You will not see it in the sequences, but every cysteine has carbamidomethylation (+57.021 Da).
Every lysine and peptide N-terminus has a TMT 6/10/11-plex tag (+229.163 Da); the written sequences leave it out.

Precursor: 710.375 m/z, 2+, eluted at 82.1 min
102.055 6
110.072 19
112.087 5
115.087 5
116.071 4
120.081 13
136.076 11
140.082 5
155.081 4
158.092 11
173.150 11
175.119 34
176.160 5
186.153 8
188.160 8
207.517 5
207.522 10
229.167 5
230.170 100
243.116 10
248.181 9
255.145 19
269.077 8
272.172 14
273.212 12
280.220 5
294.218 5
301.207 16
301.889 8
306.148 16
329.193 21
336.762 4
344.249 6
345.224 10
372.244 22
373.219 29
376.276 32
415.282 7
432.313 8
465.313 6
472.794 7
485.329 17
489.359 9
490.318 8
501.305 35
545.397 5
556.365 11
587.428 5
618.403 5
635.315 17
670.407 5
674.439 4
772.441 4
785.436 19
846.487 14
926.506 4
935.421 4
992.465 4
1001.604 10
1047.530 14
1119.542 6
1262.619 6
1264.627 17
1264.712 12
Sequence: AALANDFDTPR
Chance of being right: 0.99
Modifications: only the fixed ones
Calculated mass: 1418.7357 Da
Bond coverage: 9 of 10
Protein: Probable cysteine--tRNA ligase, mitochondrial (Cars2, Q8BYM8)
Organism: Mus musculus
Precursor neutral mass: 1418.735 Da
Residues whose order the peaks leave open: F7-D8
Annotation:
| m/z | ion |
|---|---|
| 112.087 | R-NH3 immonium |
| 120.081 | F immonium |
| 158.092 | y1-NH3 |
| 175.119 | y1 |
| 230.170 | cleaved tag |
| 255.145 | y2-NH3 |
| 272.172 | y2 |
| 273.212 | a1 |
| 301.207 | b1 |
| 344.249 | a2 |
| 372.244 | b2 |
| 373.219 | y3 |
| 485.329 | b3 |
| 556.365 | b4 |
| 635.315 | y5 |
| 670.407 | b5 |
| 785.436 | b6 |
| 935.421 | y8 |
| 1047.530 | b8 |
| 1119.542 | y10 |

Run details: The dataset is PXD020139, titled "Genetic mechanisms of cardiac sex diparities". Source organism: Mus musculus. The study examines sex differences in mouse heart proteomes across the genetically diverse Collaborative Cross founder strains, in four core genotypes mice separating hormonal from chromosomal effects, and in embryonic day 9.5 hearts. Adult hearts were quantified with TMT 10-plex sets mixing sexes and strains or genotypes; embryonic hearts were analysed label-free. Digestion protease: trypsin. Precursors were fragmented using HCD; instrument: Q Exactive HF.